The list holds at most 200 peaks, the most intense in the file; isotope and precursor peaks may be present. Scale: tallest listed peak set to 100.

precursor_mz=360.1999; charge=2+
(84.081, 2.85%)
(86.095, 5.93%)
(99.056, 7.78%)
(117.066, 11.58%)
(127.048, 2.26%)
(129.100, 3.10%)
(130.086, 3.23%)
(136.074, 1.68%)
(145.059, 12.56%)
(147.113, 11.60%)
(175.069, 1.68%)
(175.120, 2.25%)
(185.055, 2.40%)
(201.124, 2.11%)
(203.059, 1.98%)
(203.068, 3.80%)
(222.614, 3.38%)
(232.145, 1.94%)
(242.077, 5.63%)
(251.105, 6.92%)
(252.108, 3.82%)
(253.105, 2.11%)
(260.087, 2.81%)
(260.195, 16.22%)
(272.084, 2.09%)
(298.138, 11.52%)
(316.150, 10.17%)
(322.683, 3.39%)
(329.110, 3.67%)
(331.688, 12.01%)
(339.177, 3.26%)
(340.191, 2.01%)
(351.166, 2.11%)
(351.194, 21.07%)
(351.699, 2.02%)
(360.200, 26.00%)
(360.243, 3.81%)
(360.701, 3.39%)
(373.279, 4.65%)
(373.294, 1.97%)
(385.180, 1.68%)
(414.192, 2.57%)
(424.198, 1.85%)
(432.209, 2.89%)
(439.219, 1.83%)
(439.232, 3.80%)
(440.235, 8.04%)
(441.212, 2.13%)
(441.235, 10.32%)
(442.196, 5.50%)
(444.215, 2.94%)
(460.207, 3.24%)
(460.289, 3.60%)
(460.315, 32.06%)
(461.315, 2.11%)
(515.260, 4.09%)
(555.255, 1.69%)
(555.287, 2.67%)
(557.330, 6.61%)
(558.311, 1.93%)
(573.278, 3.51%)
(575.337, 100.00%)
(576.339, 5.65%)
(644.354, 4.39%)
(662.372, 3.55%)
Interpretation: GSDSLIK
Probability: 99%
Runners-up: none
Mods: none
Molecular formula: C30H54N8O12
Calculated mass: 718.3861 Da
Error: -1.2 ppm
Share of listed intensity explained: 78%
Bonds covered: 6 of 6
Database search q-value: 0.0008
Neutral mass: 718.385 Da
Order taken from the database: none
Annotation:
147.11 y1
260.20 y2
373.28 y3
460.32 y4
575.34 y5
662.37 y6
331.69 y6²⁺
145.06 b2
260.09 b3
460.21 b5
573.28 b6
129.10 y1-H2O
130.09 y1-NH3
557.33 y5-H2O
558.31 y5-NH3
644.35 y6-H2O
322.68 y6-H2O²⁺
127.05 b2-H2O
242.08 b3-H2O
329.11 b4-H2O
442.20 b5-H2O
555.29 b6-H2O
117.07 a2
432.21 a5
351.19 parent-H2O²⁺
360.20 parent²⁺
201.12 internal SL
298.14 internal DSL-H2O
316.15 internal DSL
84.08 imm. K-NH3
86.10 imm. L/I
360.70 parent²⁺ 13C
461.32 y4 13C
576.34 y5 13C

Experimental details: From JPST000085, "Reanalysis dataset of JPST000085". Biological source: Homo sapiens. Conditions of this sample: strain: 585A1 induced pluripotent stem cell line; material: cells. Digested with trypsin. Run on TripleTOF 5600.